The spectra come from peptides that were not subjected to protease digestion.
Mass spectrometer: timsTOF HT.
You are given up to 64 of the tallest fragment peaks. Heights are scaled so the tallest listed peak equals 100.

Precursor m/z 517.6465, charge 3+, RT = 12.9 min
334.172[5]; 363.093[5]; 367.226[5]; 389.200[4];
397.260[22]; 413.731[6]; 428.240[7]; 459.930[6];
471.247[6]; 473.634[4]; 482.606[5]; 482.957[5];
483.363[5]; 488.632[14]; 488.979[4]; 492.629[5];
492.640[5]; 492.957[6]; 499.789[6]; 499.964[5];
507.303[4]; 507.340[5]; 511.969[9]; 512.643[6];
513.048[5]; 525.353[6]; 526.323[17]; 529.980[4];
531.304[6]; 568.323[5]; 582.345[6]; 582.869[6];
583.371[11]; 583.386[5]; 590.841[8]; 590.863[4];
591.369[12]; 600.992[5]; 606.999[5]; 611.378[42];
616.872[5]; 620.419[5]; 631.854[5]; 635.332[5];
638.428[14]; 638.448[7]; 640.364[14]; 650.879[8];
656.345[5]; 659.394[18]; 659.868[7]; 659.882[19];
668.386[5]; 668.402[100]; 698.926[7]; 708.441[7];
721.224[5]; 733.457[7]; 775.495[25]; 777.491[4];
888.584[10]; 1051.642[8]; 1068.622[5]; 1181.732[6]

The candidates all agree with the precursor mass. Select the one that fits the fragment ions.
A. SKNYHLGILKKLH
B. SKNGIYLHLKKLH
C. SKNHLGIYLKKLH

Best fit: B

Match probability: 0.99
Peak identities: 397.260: y3; 483.363: LKKL internal; 488.632: y12^3; 507.340: y4-18; 511.969: prec-17^3; 525.353: y4; 526.323: y8^2; 582.869: y9^2; 611.378: y10^2; 638.428: y5; 659.882: y11-17^2; 668.402: y11^2; 775.495: y6; 888.584: y7; 1051.642: y8